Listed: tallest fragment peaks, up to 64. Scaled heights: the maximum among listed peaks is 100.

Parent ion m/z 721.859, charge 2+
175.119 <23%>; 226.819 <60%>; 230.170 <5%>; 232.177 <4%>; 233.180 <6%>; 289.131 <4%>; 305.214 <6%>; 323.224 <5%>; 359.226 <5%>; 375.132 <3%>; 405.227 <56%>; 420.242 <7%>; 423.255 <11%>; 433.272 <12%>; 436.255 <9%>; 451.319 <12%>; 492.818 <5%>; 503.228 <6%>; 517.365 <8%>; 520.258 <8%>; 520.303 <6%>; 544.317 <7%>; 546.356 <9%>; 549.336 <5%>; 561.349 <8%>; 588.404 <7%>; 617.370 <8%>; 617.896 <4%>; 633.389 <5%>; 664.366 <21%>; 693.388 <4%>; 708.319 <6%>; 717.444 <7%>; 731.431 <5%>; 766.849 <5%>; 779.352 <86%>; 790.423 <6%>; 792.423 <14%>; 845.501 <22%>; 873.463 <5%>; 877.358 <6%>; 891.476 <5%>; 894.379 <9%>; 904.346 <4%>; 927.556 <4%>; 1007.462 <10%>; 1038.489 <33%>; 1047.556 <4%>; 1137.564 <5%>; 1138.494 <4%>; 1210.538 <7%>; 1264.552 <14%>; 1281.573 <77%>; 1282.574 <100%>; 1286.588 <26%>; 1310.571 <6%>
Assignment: (tmtpro)-MLDAGMN(deam)VMR
ID confidence: almost certain, 99%
Molecular formula: C53[13C]7H104N14[15N]2O18S3
Theoretical neutral mass: 1441.7052 Da
Bonds covered: 9 of 9
Measured neutral mass: 1441.703 Da
Order taken from the database: none
Annotation: y1+ 175.119; y2-NH3+ 289.131; cleaved tag 305.214; internal DAGM 375.132; y3+ 405.227; b1+ 436.255; y4-NH3+ 503.228; y4+ 520.258; b2+ 549.336; b3+ 664.366; y6+ 708.319; y7+ 779.352; b5+ 792.423; y8-NH3+ 877.358; y8+ 894.379; y9+ 1007.462; b7+ 1038.489; b8+ 1137.564

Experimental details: Peptides were produced with trypsin as the protease. Instrument for these spectra: Orbitrap Fusion Lumos.